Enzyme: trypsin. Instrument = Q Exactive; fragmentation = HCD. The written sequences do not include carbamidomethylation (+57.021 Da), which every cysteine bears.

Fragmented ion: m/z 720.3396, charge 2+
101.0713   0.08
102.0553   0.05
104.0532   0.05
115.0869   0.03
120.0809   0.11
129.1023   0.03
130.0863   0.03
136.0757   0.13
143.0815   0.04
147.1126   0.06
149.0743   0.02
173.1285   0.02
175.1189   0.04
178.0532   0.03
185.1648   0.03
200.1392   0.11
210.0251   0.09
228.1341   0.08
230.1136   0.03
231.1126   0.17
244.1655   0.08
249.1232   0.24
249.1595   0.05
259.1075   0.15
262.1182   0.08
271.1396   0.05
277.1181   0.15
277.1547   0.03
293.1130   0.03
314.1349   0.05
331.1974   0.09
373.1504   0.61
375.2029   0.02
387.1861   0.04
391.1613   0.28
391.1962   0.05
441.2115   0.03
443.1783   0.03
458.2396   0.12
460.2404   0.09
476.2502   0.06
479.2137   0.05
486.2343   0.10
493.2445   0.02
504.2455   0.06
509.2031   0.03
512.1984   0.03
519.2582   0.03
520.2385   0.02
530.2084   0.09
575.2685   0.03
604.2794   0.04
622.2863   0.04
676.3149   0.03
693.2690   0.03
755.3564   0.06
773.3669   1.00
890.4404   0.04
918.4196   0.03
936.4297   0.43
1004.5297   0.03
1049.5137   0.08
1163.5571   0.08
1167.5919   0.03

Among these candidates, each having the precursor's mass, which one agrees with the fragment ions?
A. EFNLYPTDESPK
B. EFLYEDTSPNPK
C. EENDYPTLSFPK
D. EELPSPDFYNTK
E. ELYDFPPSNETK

The answer is A. The b and y ions that match come to 14 for A, 4 for B, 2 for C, 2 for D and 1 for E.

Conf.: 0.99
Fragment ions: a1 102.0553, imm F 120.0809, y1-H2O 129.1023, y1-NH3 130.0863, imm Y 136.0757, y1 147.1126, internal NL-CO 200.1392, internal NL 228.1341, y2 244.1655, a2 249.1232, internal LY-CO 249.1595, b2-H2O 259.1075, internal FN 262.1182, b2 277.1181, internal LY 277.1547, internal PTD 314.1349, y3 331.1974, b3-H2O 373.1504, internal FNL 375.2029, y7++ 387.1861, b3 391.1613, internal NLY 391.1962, internal PTDE 443.1783, y4 460.2404, a4 476.2502, b4-H2O 486.2343, b4 504.2455, internal PTDES 530.2084, y5 575.2685, y6 676.3149, y7-H2O 755.3564, y7 773.3669, y8-H2O 918.4196, y8 936.4297, y9 1049.5137, y10 1163.5571